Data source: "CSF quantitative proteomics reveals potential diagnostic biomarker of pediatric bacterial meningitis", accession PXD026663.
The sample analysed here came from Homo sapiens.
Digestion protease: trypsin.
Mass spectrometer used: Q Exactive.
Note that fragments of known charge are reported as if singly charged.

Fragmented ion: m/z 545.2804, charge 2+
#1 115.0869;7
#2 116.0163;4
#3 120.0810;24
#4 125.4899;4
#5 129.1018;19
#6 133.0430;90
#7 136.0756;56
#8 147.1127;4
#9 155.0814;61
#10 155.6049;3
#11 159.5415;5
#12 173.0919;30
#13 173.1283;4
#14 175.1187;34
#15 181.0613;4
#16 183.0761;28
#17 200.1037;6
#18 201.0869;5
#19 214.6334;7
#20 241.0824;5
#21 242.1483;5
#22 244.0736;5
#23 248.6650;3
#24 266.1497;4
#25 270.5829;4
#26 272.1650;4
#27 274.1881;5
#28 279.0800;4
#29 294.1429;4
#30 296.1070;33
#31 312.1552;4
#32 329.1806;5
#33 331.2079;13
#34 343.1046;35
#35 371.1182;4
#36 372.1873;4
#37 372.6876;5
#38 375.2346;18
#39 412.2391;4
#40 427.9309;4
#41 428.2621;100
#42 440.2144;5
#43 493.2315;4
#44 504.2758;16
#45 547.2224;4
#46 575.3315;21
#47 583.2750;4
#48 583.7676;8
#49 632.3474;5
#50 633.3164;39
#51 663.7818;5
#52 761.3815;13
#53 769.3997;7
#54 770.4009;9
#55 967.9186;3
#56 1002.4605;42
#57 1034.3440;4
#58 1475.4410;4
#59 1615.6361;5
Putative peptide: QSLQEETVR
Probability: 0.95
Mods: none
Precursor error: +0.0 ppm
Intensity explained: 17%
Cleavages seen: 6 of 8
Source protein: Collagen alpha-2(I) chain (COL1A2, P08123)
Taxon: Homo sapiens
Order not shown by the fragments: Q1-L3
Peak labels: 175.1187: y1 | 274.1881: y2 | 312.1552: b3-NH3 | 329.1806: b3 | 372.1873: y6-H2O 2+ | 375.2346: y3 | 440.2144: b4-NH3 | 504.2758: y4 | 633.3164: y5 | 761.3815: y6